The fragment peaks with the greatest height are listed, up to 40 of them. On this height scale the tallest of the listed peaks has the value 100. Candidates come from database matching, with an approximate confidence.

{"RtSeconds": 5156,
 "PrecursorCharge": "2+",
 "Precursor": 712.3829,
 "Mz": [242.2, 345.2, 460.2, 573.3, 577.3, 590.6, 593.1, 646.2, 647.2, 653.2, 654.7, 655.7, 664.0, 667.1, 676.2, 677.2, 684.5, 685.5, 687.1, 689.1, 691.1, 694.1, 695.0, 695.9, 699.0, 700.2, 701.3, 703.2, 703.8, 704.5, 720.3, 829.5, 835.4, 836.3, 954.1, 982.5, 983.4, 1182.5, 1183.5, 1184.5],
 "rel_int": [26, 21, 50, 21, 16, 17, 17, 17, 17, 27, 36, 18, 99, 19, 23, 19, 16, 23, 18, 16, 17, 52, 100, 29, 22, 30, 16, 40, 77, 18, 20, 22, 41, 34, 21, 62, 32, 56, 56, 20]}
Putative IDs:
  LQSLFDFIDIGR	secure
Modified residues: none
Theoretical neutral mass: 1422.7507 Da
Matched intensity: 32%
Backbone bonds with an ion: 7 of 11
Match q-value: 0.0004
Fragment assignments:
m/z 242.2: b2
m/z 345.2: y3
m/z 460.2: y4
m/z 573.3: y5
m/z 703.8: precursor-H2O++
m/z 720.3: y6
m/z 835.4: y7
m/z 982.5: y8
m/z 983.4: y8 isotope
m/z 1182.5: y10

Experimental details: Digestion protease: trypsin. Precursor fragmentation: CID. Fragment tolerance: 0.5 m/z.